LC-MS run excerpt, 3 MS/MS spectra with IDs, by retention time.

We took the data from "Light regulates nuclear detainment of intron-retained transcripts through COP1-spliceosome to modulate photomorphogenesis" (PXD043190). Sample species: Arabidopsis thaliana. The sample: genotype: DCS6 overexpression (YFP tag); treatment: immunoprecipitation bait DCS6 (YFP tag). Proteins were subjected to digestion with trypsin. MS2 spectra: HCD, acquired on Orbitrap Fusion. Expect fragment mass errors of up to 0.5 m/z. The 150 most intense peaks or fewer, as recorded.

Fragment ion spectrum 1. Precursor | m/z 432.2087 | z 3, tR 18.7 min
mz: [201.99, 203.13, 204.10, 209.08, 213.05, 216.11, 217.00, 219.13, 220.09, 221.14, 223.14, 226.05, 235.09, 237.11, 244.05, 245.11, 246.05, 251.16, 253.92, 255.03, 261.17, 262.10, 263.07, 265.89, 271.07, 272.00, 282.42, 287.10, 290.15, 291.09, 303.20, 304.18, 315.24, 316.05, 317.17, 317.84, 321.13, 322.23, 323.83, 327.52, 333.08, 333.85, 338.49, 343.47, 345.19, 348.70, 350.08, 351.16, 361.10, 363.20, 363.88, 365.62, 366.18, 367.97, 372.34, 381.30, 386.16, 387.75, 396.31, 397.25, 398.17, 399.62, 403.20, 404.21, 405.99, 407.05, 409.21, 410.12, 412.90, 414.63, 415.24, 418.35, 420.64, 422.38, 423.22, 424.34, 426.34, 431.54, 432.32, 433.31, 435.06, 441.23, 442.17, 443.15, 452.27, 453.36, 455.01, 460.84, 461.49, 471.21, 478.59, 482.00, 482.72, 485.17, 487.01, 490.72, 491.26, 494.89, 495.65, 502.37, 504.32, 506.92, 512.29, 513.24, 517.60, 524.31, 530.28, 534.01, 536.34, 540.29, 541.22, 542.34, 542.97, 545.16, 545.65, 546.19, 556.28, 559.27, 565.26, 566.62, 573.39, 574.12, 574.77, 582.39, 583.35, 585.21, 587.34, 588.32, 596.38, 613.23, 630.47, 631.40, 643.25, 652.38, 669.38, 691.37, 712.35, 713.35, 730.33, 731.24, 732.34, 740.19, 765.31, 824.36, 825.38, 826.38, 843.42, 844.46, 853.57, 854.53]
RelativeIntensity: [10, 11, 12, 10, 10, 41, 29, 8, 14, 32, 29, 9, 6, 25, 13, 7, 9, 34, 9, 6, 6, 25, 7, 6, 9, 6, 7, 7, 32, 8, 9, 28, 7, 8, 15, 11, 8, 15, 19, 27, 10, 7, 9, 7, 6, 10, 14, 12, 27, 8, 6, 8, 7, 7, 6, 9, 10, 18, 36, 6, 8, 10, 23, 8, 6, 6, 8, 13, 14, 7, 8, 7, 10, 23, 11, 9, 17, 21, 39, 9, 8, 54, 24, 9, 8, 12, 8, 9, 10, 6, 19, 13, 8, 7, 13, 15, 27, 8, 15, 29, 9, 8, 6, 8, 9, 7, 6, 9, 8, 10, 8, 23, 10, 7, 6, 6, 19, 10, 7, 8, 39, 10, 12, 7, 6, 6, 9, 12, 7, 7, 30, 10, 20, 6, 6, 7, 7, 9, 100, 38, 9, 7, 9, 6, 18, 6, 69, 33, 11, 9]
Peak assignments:
304.18,y2 +ER
441.23,y3 +H
221.14,y3(2+)
556.28,y4 +D
643.25,y5 +S
322.23,y5(2+)
730.33,y6 +S
843.42,y7 +L
422.38,y7(2+)
490.72,y8(2+) +H
540.29,y9(2+) +V
216.11,b2 +TN
315.24,b3 +V
452.27,b4 +H
565.26,b5 +L
652.38,b6 +S
731.24,y6+i
844.46,y7+i
Call: TNVHLSSDHER [99%]

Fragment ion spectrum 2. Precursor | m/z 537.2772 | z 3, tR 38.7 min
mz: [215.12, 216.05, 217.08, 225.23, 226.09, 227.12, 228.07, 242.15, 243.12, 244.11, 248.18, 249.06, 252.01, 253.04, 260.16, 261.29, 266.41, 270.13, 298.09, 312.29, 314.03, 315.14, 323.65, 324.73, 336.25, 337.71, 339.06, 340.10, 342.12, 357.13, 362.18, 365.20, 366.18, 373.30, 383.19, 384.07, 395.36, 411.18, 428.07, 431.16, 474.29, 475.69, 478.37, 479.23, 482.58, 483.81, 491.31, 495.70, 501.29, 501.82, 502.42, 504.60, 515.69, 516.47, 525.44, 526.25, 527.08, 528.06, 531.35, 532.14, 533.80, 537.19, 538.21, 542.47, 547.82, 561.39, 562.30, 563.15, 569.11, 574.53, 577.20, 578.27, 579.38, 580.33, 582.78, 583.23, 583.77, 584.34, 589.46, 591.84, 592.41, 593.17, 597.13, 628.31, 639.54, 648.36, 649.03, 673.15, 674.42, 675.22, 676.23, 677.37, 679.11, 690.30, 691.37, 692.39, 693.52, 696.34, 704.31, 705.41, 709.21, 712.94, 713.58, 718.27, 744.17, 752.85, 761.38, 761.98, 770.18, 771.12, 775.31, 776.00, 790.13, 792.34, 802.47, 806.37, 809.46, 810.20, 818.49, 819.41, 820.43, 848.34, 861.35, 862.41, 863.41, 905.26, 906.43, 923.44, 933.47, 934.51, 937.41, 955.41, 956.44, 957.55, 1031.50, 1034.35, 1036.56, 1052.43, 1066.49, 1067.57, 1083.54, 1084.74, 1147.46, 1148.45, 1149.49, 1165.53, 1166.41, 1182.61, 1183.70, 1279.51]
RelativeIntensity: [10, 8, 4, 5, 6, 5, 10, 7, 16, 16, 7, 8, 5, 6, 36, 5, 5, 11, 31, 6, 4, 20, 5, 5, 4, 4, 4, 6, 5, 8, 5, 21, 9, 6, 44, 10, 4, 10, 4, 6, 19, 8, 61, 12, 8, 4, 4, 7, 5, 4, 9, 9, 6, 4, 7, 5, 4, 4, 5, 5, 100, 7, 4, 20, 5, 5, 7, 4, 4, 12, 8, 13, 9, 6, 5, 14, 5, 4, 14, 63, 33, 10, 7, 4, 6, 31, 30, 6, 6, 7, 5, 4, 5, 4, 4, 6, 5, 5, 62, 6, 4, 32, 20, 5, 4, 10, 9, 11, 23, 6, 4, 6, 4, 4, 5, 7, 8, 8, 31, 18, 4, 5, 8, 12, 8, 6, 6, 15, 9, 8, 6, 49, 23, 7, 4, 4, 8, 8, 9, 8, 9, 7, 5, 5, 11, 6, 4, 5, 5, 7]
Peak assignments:
260.16,y2 +LK
373.30,y3 +I
474.29,y4 +T
589.46,y5 +D
704.31,y6 +D
818.49,y7 +N
955.41,y8 +H
478.37,y8(2+)
1083.54,y9 +Q
542.47,y9(2+)
1182.61,y10 +V
591.84,y10(2+)
648.36,y11(2+) +L
712.94,y12(2+) +E
770.18,y13(2+) +N
315.14,b3 +ANE
792.34,b7
243.12,y2-17
1066.49,y9-17
298.09,b3-17
411.18,b4-17
502.42,b9-18(2+)
705.41,y6+i
819.41,y7+i
956.44,y8+i
1084.74,y9+i
Call: ANELVQHNDDTILK [99%]

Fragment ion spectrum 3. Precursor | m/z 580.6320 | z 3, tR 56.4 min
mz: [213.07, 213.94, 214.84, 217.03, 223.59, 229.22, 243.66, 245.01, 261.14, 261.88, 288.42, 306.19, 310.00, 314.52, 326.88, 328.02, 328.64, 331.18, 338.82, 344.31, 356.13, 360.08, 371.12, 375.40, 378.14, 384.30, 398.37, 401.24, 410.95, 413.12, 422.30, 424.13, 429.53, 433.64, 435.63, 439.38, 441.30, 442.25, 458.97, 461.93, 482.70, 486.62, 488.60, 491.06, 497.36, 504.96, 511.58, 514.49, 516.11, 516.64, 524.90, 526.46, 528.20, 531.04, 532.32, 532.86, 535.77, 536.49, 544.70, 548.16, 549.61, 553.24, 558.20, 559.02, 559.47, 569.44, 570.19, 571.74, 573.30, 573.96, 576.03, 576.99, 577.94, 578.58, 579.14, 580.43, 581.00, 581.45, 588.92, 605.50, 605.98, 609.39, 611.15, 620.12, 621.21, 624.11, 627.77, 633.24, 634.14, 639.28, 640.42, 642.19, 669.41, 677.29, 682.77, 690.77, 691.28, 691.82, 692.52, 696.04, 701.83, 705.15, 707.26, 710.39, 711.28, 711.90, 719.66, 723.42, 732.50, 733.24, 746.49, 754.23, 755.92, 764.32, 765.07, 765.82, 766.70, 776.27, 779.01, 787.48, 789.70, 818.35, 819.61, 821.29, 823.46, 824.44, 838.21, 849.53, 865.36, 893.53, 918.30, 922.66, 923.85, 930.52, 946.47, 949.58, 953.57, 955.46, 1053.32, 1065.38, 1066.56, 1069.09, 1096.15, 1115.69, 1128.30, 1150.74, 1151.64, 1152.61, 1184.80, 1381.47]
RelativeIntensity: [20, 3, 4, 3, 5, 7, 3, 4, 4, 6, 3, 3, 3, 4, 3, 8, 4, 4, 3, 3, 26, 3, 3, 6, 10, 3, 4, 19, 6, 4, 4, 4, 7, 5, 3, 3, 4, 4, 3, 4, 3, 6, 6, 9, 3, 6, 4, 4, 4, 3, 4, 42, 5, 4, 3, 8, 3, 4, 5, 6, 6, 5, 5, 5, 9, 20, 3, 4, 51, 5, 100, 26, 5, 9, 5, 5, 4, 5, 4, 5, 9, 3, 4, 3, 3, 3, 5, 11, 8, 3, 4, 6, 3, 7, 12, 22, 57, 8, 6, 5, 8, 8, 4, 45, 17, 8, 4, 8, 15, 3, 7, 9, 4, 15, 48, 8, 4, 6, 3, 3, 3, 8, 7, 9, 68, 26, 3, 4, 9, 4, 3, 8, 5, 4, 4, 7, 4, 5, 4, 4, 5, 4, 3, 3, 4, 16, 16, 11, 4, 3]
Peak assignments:
401.24,y3 +IIR
573.30,y5 +GD
710.39,y6 +H
356.13,y6(2+)
823.46,y7 +L
1150.74,y10 +PMV
576.03,y10(2+)
633.24,y11(2+) +D
691.28,y12(2+) +D
764.32,y13(2+) +M[Oxidation]
821.29,y14(2+) +L
213.07,b2 +VL
360.08,b3 +M[Oxidation]
818.35,b7
711.28,y6+i
824.44,y7+i
Call: VLM[Oxidation]DDPMVLHGDIIR [99%]